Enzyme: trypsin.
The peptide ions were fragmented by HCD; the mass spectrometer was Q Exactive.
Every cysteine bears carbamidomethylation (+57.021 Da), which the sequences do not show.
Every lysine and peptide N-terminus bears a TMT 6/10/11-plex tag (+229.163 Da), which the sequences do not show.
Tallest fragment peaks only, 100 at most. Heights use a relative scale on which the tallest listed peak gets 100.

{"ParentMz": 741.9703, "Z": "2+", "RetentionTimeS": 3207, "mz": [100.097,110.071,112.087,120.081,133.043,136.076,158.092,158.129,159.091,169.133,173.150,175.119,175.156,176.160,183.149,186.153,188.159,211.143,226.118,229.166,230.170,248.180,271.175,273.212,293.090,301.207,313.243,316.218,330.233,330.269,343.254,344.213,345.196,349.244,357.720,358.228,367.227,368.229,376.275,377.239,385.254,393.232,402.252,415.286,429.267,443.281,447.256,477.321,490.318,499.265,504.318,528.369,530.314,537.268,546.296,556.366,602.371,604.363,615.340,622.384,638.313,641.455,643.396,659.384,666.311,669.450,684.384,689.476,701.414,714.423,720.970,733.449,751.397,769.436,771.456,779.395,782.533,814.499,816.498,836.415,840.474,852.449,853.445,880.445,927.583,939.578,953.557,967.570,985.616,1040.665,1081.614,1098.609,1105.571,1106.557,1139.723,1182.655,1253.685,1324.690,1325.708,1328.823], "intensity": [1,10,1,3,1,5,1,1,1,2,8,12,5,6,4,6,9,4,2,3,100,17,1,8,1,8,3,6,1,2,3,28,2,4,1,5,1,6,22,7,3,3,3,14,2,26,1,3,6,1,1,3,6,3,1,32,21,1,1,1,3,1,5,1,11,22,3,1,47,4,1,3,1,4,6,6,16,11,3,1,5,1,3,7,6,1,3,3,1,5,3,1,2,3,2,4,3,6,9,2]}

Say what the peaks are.
tag ion	230.170
y4+	701.414
b3+	556.366
b1+	344.213
b2+	443.281
y1+	376.275
b4+	669.450
b5+	782.533
a2+	415.286
y5+	814.499
y6+	927.583
y2+	490.318
a1+	316.218
y7+	1040.665
a3+	528.369
y4-NH3+	684.384
a4+	641.455
y3+	604.363

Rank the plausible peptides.
NVIILPNNK [confident, 99%]
Likely co-fragmented peptide: FCELTPEK, charge 2, m/z 741.41; its peaks: b2+ 537.268, y3+ 602.371, b3+ 666.311, b4+ 779.395, y5+ 816.498, b5+ 880.445, y7+ 1105.571